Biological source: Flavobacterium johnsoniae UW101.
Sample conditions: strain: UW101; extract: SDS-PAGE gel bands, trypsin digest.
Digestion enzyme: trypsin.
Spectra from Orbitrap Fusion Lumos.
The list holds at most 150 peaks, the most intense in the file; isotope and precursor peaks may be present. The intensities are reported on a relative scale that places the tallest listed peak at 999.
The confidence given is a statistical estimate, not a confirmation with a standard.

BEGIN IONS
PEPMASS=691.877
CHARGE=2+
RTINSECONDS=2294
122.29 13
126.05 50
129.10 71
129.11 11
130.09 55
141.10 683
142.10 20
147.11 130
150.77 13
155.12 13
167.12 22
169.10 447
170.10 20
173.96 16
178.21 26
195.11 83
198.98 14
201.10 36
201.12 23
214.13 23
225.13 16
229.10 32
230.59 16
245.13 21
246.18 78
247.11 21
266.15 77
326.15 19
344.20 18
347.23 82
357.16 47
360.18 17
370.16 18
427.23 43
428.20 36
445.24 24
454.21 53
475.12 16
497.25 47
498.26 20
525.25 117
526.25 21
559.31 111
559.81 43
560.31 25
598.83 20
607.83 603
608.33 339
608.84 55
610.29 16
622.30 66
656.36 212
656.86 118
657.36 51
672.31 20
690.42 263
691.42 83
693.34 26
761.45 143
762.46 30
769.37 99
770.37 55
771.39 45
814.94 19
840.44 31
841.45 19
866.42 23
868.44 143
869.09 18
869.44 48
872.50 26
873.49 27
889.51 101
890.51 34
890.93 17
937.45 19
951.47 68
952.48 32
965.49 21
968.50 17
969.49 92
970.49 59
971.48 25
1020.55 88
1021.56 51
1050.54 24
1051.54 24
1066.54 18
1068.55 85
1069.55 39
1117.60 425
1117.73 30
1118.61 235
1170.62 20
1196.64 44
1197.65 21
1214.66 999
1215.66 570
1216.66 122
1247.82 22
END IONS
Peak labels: 147.11 = y1 +K, 246.18 = y2 +V, 347.23 = y3 +T, 761.45 = y7, 889.51 = y8 +Q, 1020.55 = y9 +M, 1117.60 = y10 +P, 559.31 = y10²⁺, 1214.66 = y11 +P, 607.83 = y11²⁺, 656.36 = y12²⁺ +P, 169.10 = b2 +AP, 266.15 = b3 +P, 622.30 = b6 +PMQ, 937.45 = b9 +APF, 129.10 = y1-H2O, 130.09 = y1-NH3, 1196.64 = y11-H2O, 598.83 = y11-H2O²⁺, 141.10 = a2, 167.12 = internal PP-CO, 195.11 = internal PP, 201.10 = internal PM-CO, 201.12 = internal VT, 229.10 = internal PM, 245.13 = internal PF, 326.15 = internal PPM, 344.20 = internal PFV, 357.16 = internal PMQ, 428.20 = internal PMQA, 445.24 = internal PFVT, 454.21 = internal PPMQ, 525.25 = internal PPMQA, 142.10 = a2 iso1, 170.10 = b2 iso1, 526.25 = internal PPMQA iso1, 559.81 = y10²⁺ iso1, 560.31 = y10²⁺ iso2, 608.33 = y11²⁺ iso1, 608.84 = y11²⁺ iso2, 656.86 = y12²⁺ iso1, 657.36 = y12²⁺ iso2, 762.46 = y7 iso1, 890.51 = y8 iso1, 1021.56 = y9 iso1, 1118.61 = y10 iso1, 1197.65 = y11-H2O iso1, 1215.66 = y11 iso1, 1216.66 = y11 iso2
Assignment: APPPMQAPFVTVK
Match probability: 99%
Chemical formula: C65H103N15O16S; Calculated monoisotopic mass: 1381.7428 Da; Bonds covered: 10 of 12; Source protein: Efflux transporter, RND family, MFP subunit (Fjoh_0906, A5FLI1); Residues: 37-49; Neutral mass: 1381.739 Da